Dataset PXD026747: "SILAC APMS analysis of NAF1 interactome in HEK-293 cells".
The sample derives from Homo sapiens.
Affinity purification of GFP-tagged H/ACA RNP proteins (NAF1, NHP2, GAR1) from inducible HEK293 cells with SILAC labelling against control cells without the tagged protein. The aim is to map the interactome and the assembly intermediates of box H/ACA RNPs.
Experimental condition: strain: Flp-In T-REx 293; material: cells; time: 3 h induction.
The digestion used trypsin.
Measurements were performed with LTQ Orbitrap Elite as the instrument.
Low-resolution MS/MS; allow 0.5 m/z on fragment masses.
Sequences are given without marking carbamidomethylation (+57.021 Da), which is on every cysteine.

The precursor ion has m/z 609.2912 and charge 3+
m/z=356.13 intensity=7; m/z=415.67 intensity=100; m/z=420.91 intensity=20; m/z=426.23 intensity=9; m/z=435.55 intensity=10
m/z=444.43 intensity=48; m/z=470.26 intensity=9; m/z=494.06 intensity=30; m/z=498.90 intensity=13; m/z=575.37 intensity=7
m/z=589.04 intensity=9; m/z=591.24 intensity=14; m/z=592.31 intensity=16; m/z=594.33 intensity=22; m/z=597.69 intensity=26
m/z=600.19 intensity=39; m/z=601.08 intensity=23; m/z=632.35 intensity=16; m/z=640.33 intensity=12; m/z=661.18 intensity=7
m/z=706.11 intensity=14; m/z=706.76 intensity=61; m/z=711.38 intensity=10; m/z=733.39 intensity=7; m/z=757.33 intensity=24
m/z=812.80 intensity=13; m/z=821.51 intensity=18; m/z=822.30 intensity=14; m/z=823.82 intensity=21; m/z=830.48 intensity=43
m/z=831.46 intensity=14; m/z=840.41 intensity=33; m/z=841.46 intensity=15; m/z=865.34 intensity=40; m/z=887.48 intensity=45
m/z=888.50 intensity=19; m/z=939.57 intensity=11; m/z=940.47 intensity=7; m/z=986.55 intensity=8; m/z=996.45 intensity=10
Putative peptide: PSETPQAEVGPTGCPHR(+6.02)
Posterior probability: 99%
Alternative assignments: none
PTMs: a heavy SILAC label on R17
Calculated monoisotopic mass: 1824.8520 Da
Share of listed intensity explained: 76%
Bond coverage: 12 of 16
Neutral mass: 1824.852 Da
Order taken from the database: T4-Q6, C14-H16
Explained peaks: 356.13: b7++; 415.67: y7++; 420.91: b8++; 444.43: y8++; 470.26: b9++; 494.06: y9++; 498.90: b10++; 575.37: y4; 589.04: b12-H2O++; 632.35: y5; 640.33: b6; 706.76: y13++ or b14++; 711.38: b7; 733.39: y6; 757.33: y14++; 821.51: y15++; 823.82: b16++; 830.48: y7; 831.46: y7 isotope; 840.41: b8; 841.46: b8 isotope; 865.34: y16++; 887.48: y8; 888.50: y8 isotope; 939.57: b9; 940.47: b9 isotope; 986.55: y9; 996.45: b10